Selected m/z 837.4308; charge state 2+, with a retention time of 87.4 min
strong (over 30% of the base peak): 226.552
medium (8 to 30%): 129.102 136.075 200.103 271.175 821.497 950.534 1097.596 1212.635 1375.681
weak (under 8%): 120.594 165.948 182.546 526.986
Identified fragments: 821.497 is y_7 | 950.534 is y_8 | 1097.596 is y_9 | 1212.635 is y_10 | 1375.681 is y_11 | 200.103 is b_3 | 136.075 is imm(Y)
Top hit: AAGVYDFETGIYLVR
How sure: highly likely, 90%
Competing matches: none
Modified residues: none; Chemical formula: C78H116N18O23; Theoretical neutral mass: 1672.8461 Da; Precursor mass error: +0.6 ppm; Share of listed intensity explained: 42%; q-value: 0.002; Protein: Malonyl CoA-acyl carrier protein transacylase (fabD, A0ABX5QQ54); Position in protein: 97-111; Species: Fervidobacterium changbaicum; Observed mass: 1672.847 Da; Specificity: one end was not made by the enzyme; Order not fixed by the main ion series: A1-G3, T9-R15

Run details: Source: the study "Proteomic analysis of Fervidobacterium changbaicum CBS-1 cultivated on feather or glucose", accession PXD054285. The sample was taken from Fervidobacterium changbaicum. Sample details: strain: CBS-1; genome: CP026721. The digestion used trypsin. The spectra were recorded on Orbitrap Exploris 480.